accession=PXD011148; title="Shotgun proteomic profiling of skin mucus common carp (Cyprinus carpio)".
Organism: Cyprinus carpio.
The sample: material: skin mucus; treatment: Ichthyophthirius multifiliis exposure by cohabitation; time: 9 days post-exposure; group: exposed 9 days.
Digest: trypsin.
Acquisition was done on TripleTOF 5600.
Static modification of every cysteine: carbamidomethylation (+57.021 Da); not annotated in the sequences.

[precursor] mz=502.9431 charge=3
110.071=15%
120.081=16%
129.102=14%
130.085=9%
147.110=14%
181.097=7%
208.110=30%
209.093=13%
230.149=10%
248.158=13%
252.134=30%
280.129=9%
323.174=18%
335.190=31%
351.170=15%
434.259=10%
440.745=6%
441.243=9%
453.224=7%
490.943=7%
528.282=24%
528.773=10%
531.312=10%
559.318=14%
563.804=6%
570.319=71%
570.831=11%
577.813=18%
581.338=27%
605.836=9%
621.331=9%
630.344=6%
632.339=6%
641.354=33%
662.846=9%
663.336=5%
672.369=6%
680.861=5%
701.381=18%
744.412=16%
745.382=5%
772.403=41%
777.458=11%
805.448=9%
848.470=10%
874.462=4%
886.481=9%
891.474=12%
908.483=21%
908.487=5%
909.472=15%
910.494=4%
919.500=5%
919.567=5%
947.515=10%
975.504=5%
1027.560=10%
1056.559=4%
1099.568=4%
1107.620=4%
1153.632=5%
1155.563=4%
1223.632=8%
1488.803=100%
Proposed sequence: QPAAPRPAHFVSTK
ID confidence: 99%
Elemental formula: C68H107N21O18
Mass error: -1.9 ppm
Intensity explained: 56%
Cleavages seen: 9 of 13
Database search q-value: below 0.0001
Residues the ladder does not order: Q1-P2, P5-R6, P7-H9
Fragment annotation:
110.071=15% (Imm-H)
120.081=16% (Imm-F)
129.102=14% (y1-H2O)
130.085=9% (y1-NH3)
147.110=14% (y1)
181.097=7% (?)
208.110=30% (b2-H2O)
209.093=13% (b2-NH3)
230.149=10% (y2-H2O)
248.158=13% (y2)
252.134=30% (?)
280.129=9% (b3-NH3)
323.174=18% (?)
335.190=31% (y3)
351.170=15% (b4-NH3)
434.259=10% (y4)
440.745=6% (?)
441.243=9% (?)
453.224=7% (PAHF internal)
490.943=7% (?)
528.282=24% (b10-H2O++)
528.773=10% (b10-NH3++)
531.312=10% (?)
559.318=14% (?)
563.804=6% (?)
570.319=71% (y10++)
570.831=11% (?)
577.813=18% (b11-H2O++)
581.338=27% (y5)
605.836=9% (y11++)
621.331=9% (b12-H2O++)
630.344=6% (b12++)
632.339=6% (y12-H2O++)
641.354=33% (y12++)
662.846=9% (?)
663.336=5% (?)
672.369=6% (?)
680.861=5% (b13++)
701.381=18% (b7-NH3)
744.412=16% (?)
745.382=5% (?)
772.403=41% (b8-NH3)
777.458=11% (?)
805.448=9% (?)
848.470=10% (?)
874.462=4% (?)
886.481=9% (y8)
891.474=12% (?)
908.483=21% (?)
908.487=5% (b9-H2O)
909.472=15% (b9-NH3)
910.494=4% (?)
919.500=5% (?)
919.567=5% (?)
947.515=10% (?)
975.504=5% (?)
1027.560=10% (?)
1056.559=4% (?)
1099.568=4% (?)
1107.620=4% (?)
1153.632=5% (?)
1155.563=4% (?)
1223.632=8% (?)
1488.803=100% (?)